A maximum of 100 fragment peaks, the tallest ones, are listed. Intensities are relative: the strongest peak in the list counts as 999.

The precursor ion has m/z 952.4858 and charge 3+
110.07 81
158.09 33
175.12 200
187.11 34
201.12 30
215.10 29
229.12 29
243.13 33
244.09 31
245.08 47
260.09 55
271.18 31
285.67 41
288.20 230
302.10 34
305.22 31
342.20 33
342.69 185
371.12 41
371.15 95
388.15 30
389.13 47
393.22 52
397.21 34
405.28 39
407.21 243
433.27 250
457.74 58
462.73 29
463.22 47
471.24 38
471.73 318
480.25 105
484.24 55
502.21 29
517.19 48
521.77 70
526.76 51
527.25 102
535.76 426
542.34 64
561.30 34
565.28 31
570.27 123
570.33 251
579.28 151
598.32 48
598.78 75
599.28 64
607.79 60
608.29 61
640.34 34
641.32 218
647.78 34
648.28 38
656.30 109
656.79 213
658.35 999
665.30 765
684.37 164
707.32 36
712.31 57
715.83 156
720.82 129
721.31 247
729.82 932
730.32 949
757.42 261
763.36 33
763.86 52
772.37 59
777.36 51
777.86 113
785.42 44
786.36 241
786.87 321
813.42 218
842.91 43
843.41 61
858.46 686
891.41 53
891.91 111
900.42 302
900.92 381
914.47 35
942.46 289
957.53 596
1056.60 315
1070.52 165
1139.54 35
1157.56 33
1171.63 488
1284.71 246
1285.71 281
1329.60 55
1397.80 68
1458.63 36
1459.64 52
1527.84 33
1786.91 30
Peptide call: [TMTpro]-QHNEEQSGDELLDVVTVPSGELR (confidence 99%)
Share of listed intensity explained: 93%
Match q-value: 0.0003
Precursor neutral mass: 2854.436 Da
Residues the ladder does not order: S19-E21
Peak assignments: 658.35: y6; 730.32: b10 2+ isotope; 729.82: b10 2+; 665.30: b9 2+; 858.46: y8; 957.53: y9; 1171.63: y11; 535.76: b6 2+; 900.92: b13 2+ isotope; 786.87: b11 2+ isotope; 471.73: b5 2+; 1056.60: y10; 900.42: b13 2+; 942.46: b5; 1285.71: y12 isotope; 757.42: y7; 570.33: b2; 433.27: b1; 721.31: b10-NH3 2+; 1284.71: y12; 407.21: b4 2+; 786.36: b11 2+; 288.20: y2; 813.42: b4; 641.32: y6-NH3; 656.79: b9-NH3 2+; 175.12: y1; 342.69: b3 2+; 1070.52: b6; 684.37: b3; 579.28: b7 2+; 720.82: b10-H2O 2+; 570.27: b7-H2O 2+; 777.86: b11-NH3 2+; 891.91: b13-NH3 2+; 656.30: b9-H2O 2+; 527.25: b6-NH3 2+; 371.15: int. PSGE; 110.07: immonium H; 598.78: b8-H2O 2+; 1397.80: y13; 542.34: a2; 599.28: b8-NH3 2+; 608.29: b8 2+ isotope; 843.41: b12 2+ isotope; 607.79: b8 2+; 260.09: int. SGD; 484.24: int. PSGEL; 1329.60: b9; 891.41: b13-H2O 2+; 1459.64: b10 isotope; 526.76: b6-H2O 2+; 777.36: b11-H2O 2+; 245.08: int. DE; 389.13: int. SGDE; 463.22: b5-NH3 2+; 785.42: a4; 842.91: b12 2+; 285.67: b2 2+; 405.28: a1; 471.24: int. DELL; 1458.63: b10; 914.47: a5; 1139.54: b7-H2O; 302.10: int. GDE; 561.30: y5; 640.34: y6-H2O; 187.11: int. DV-CO; 1157.56: b7; 243.13: int. EL; 342.20: int. LLD; 158.09: y1-NH3; 271.18: y2-NH3; 305.22: intact tag; 244.09: int. NE; 388.15: int. QSGD; 201.12: int. VT; 215.10: int. DV; 229.12: int. LD; 462.73: b5-H2O 2+

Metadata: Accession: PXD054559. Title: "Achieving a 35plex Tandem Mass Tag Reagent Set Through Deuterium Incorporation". The sample is from Homo sapiens. The sample: material: cells. Proteolysis: trypsin. Fragmentation type: HCD.